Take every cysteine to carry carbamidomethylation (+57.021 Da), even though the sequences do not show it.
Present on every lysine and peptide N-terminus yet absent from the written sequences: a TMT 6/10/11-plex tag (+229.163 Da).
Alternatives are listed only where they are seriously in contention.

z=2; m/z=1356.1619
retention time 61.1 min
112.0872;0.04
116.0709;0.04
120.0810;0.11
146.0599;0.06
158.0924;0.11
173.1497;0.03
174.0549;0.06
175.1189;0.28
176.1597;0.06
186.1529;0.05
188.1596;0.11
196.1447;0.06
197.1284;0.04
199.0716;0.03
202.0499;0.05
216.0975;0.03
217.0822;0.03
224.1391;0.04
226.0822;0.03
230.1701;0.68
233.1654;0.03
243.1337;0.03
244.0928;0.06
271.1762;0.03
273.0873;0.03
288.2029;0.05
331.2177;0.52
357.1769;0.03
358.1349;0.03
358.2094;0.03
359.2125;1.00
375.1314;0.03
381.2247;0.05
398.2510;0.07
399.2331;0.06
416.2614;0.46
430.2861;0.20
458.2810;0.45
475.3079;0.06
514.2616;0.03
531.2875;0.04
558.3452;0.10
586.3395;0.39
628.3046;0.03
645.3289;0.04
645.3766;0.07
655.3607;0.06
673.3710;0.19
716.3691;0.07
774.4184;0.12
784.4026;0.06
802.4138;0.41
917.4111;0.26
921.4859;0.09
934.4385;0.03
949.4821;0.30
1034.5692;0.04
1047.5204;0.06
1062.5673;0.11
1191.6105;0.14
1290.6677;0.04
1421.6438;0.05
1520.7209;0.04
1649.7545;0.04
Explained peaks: {"175.1189": "y1 +R", "288.2029": "y2 +I", "416.2614": "y3 +Q", "531.2875": "y4 +D", "645.3289": "y5 +N", "716.3691": "y6 +A", "934.4385": "y7 +W(diox)", "1047.5204": "y8 +I", "1421.6438": "y11 +MNE", "1520.7209": "y12 +V", "1649.7545": "y13 +E", "359.2125": "b1 +E", "458.2810": "b2 +V", "586.3395": "b3 +Q", "673.3710": "b4 +S", "802.4138": "b5 +E", "949.4821": "b6 +F", "1062.5673": "b7 +I", "1191.6105": "b8 +E", "1290.6677": "b9 +V", "158.0924": "y1-NH3", "271.1762": "y2-NH3", "398.2510": "y3-H2O", "399.2331": "y3-NH3", "514.2616": "y4-NH3", "628.3046": "y5-NH3", "917.4111": "y7-NH3", "655.3607": "b4-H2O", "784.4026": "b5-H2O", "331.2177": "a1", "430.2861": "a2", "558.3452": "a3", "645.3766": "a4", "774.4184": "a5", "921.4859": "a6", "1034.5692": "a7", "199.0716": "int(SE-H2O)", "216.0975": "int(QS)", "217.0822": "int(SE)", "226.0822": "int(NE-H2O)", "243.1337": "int(IE)", "244.0928": "int(NE)", "357.1769": "int(NEI)", "358.1349": "int(NDQ)", "375.1314": "int(MNE)", "112.0872": "imm. R-NH3", "120.0810": "imm. F", "230.1701": "intact tag"}
Suggested sequence: EVQSEFIEVMNEIW(diox)ANDQIR
Probability: 0.90
Modified residues: dioxidation on W14
Chemical formula: C115[13C]4H184N29[15N]O40S
Mass error: -0.7 ppm
Backbone bonds with an ion: 17 of 19
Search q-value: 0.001
Precursor neutral mass: 2710.309 Da

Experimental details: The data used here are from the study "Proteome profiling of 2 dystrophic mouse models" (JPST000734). The sample derives from Mus musculus. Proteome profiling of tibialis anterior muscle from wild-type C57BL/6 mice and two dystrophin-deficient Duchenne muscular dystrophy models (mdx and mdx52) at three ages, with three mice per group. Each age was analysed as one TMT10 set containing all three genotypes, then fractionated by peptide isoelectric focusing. Experimental condition: strain: C57BL/6 background; material: tibialis anterior muscle; health: mixed: healthy and Duchenne muscular dystrophy models; time: 16 weeks of age; multiplexed genotypes: wild type, mdx, mdx52 (3 mice each); fraction: IEF fraction 10. Protein cleavage by trypsin. Spectra were recorded on Q Exactive using HCD fragmentation.